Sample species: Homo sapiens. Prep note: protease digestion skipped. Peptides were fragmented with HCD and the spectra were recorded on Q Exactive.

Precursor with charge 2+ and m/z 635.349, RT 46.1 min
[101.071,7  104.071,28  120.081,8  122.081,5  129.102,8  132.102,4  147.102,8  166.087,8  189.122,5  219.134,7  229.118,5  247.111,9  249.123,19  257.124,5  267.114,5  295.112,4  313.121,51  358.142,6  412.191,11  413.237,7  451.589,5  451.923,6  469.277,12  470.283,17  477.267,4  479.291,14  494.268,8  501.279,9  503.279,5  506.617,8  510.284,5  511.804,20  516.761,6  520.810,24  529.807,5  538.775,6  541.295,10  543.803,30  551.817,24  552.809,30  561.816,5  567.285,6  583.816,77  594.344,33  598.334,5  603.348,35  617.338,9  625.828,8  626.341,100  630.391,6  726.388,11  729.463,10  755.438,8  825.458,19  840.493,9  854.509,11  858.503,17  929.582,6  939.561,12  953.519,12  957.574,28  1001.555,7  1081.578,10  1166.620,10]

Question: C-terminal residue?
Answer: Residue: alanine (A).

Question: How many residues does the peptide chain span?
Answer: A total of 11 residues.

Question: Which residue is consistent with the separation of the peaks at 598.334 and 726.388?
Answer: That is a gap of 128.054, so it matches glutamine (Q) (residue mass 128.059).

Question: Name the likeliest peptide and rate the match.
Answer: RELAQQVQQVA
Match probability: 95%

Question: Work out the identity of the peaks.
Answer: y2 189.122 | b5 598.334 | b6 726.388 | b7 825.458 | b7^2 413.237 | b8 953.519 | b8^2 477.267 | b9 1081.578 | b9^2 541.295 | precursor-H2O^2 626.341 | Imm-Q 101.071

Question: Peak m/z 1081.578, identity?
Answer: The signal at m/z 1081.578 corresponds to b9, namely the first 9 residues (RELAQQVQQ), charge 1+.

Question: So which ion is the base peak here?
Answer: m/z 626.341 represents precursor-H2O^2, namely the whole peptide after loss of water.

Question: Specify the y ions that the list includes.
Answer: y2.